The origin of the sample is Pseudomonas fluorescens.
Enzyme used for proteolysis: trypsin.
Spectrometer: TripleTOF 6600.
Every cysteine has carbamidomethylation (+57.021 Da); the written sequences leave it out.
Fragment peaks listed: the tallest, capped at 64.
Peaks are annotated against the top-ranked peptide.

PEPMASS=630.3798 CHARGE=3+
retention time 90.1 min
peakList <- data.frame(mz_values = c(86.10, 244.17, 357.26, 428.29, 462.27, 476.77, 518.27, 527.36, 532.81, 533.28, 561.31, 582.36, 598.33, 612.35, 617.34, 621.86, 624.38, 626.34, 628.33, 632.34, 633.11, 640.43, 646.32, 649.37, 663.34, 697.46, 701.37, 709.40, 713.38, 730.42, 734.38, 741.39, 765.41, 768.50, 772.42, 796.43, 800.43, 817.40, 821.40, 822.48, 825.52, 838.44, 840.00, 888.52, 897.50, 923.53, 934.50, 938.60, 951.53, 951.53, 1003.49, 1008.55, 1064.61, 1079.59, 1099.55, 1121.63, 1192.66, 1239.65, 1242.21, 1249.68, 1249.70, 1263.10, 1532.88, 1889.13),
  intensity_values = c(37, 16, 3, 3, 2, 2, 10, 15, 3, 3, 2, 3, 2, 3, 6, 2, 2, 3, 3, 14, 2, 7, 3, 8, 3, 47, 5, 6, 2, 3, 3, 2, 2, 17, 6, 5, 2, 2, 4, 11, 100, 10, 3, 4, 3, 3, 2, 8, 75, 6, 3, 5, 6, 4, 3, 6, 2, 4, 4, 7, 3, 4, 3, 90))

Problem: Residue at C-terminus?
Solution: K, lysine.

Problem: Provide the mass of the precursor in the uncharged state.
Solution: A neutral mass of 1888.118 Da follows from (m/z − 1.00728) × 3.

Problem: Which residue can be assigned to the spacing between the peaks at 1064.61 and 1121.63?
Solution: Spacing 57.02 -> glycine (G), residue mass 57.02.

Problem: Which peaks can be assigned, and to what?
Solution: 86.10 [imm L/I] | 244.17 [y(2)] | 357.26 [y(3)] | 428.29 [y(4)] | 527.36 [y(5)] | 532.81 [b(9) 2+] | 624.38 [precursor-H2O 3+] | 640.43 [y(6)] | 697.46 [y(7)] | 709.40 [int. PLRIND] | 768.50 [y(8)] | 822.48 [b(7)] | 825.52 [y(9)] | 840.00 [y(16) 2+] | 888.52 [y(17) 2+] | 923.53 [a(8)] | 934.50 [b(8)-NH3] | 938.60 [y(10)] | 951.53 [b(8)] | 1064.61 [b(9)] | 1121.63 [b(10)] | 1192.66 [b(11)] | 1249.68 [b(12)] | 1532.88 [b(15)] | 1889.13 [precursor]

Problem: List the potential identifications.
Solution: LPLRINDELGAGLVALPK
Chance of being right: 99%
Other candidates: none in contention